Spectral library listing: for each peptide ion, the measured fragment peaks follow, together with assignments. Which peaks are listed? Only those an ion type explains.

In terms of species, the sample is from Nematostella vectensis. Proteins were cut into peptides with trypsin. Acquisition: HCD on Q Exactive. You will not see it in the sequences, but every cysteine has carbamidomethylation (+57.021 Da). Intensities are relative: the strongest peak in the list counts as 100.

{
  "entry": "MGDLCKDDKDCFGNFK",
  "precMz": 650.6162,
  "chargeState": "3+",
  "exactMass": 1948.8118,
  "mz": [147.113, 161.075, 189.070, 277.155, 294.182, 304.099, 391.199, 417.188, 565.748, 823.863, 887.379, 909.897, 1130.488],
  "h": [86, 9, 17, 41, 30, 69, 100, 20, 12, 14, 36, 54, 12],
  "ann": ["y1", "a2", "b2", "y2-17", "y2", "b3", "y3-17", "b4", "y9^2", "y13^2", "y7", "y15^2", "y9"]
}
Reliability: 0.99

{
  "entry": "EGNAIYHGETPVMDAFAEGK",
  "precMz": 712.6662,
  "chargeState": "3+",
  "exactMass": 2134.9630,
  "mz": [147.113, 159.077, 169.061, 187.072, 204.135, 243.110, 283.105, 315.167, 333.182, 354.142, 404.215, 443.194, 462.239, 467.226, 532.760, 551.283, 622.321, 737.349, 868.390, 953.415, 967.457, 971.424, 1054.461, 1064.511, 1072.478, 1250.591],
  "h": [21, 18, 14, 26, 38, 13, 45, 18, 17, 44, 27, 12, 24, 13, 31, 31, 41, 65, 100, 20, 26, 10, 43, 37, 22, 12],
  "ann": ["y1", "a2", "b2-18", "b2", "y2", "internal-GNA", "b3-18", "y3-18", "y3", "b4-18", "y4", "internal-PVMD", "internal-NAIY", "b5-18", "y10^2", "y5", "y6", "y7", "y8", "b9-18", "y9", "b9", "b10-18", "y10", "b10", "b12-18"]
}
Reliability: 0.99

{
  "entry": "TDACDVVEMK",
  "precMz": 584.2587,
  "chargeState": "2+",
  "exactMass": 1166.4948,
  "mz": [84.045, 84.082, 88.040, 104.053, 129.103, 130.087, 133.043, 147.113, 189.088, 199.071, 217.083, 278.154, 389.188, 506.264, 720.358, 880.386, 951.424],
  "h": [10, 36, 20, 14, 100, 9, 26, 30, 26, 10, 77, 38, 10, 11, 31, 14, 29],
  "ann": ["immonium E-18", "immonium K-17", "immonium D", "immonium M", "y1-18", "y1-17", "immonium C(cam)", "y1", "a2", "b2-18", "b2", "y2", "y3-18", "y4", "y6", "y7", "y8"]
}
Reliability: 0.99

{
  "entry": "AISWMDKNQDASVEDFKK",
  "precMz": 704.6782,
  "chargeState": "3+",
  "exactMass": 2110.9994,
  "mz": [147.113, 157.134, 159.092, 185.129, 244.167, 254.151, 272.161, 275.208, 298.141, 316.150, 344.144, 422.278, 426.725, 431.176, 440.229, 537.307, 666.351, 695.852, 762.368, 765.413, 819.383, 827.893, 852.450, 920.935, 921.434, 923.488, 955.937, 964.449, 1038.513, 1166.572, 1280.616],
  "h": [7, 100, 25, 36, 7, 2, 11, 6, 8, 17, 4, 15, 3, 4, 5, 8, 13, 2, 8, 8, 4, 18, 19, 8, 10, 13, 8, 33, 10, 5, 7],
  "ann": ["y1", "a2", "immonium W", "b2", "a3", "b3-18", "b3", "y2", "internal-SVE-18", "internal-SVE", "internal-VED", "y3", "y7^2", "internal-SVED", "b4-18", "y4", "y5", "y12-18^2", "y13^2", "y6", "y14-17^2", "y14^2", "y7", "y15^2", "y15^2 M+1", "y8", "y16-17^2", "y16^2", "y9", "y10", "y11"]
}
Reliability: 0.99